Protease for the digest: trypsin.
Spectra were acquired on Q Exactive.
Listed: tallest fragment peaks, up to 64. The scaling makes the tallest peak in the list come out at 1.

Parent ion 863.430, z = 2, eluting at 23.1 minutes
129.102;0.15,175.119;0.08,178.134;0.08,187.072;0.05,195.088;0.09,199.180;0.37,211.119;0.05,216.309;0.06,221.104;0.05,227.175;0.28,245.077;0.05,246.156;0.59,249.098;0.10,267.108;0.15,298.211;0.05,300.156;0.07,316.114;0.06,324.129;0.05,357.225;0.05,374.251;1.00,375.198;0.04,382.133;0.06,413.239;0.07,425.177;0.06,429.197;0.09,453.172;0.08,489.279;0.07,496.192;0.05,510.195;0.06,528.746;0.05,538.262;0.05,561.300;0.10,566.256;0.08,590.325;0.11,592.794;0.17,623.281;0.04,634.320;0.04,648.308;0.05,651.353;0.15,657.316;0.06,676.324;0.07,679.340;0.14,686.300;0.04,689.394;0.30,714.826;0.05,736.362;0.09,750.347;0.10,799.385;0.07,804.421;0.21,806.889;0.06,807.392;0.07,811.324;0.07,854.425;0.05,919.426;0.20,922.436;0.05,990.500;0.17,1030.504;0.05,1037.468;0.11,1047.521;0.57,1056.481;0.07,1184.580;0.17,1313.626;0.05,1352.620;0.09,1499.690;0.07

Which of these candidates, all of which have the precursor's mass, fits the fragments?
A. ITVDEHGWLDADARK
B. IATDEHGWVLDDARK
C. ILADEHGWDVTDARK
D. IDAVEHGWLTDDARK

Choose C, ILADEHGWDVTDARK.

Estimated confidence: 0.99
Annotation:
- y1-H2O, 129.10
- int(AD), 187.07
- int(HG), 195.09
- a2, 199.18
- b2, 227.18
- int(DE), 245.08
- int(EH-H2O), 249.10
- int(EH), 267.11
- b3, 298.21
- int(LAD), 300.16
- int(ADE), 316.11
- int(EHG), 324.13
- y3-NH3, 357.23
- y3, 374.25
- int(DEH), 382.13
- b4, 413.24
- int(LADE), 429.20
- int(ADEH), 453.17
- y4, 489.28
- int(HGWD), 496.19
- y5, 590.33
- y10++, 592.79
- y11-H2O++, 648.31
- y11++, 657.32
- b6, 679.34
- y6, 689.39
- y12++, 714.83
- b7, 736.36
- y13++, 750.35
- y7, 804.42
- y14++, 806.89
- y14++ isotope, 807.39
- p-H2O++, 854.43
- b8, 922.44
- y8, 990.50
- y9-NH3, 1030.50
- b9, 1037.47
- y9, 1047.52
- y10, 1184.58
- y11, 1313.63
- b12, 1352.62
- y13, 1499.69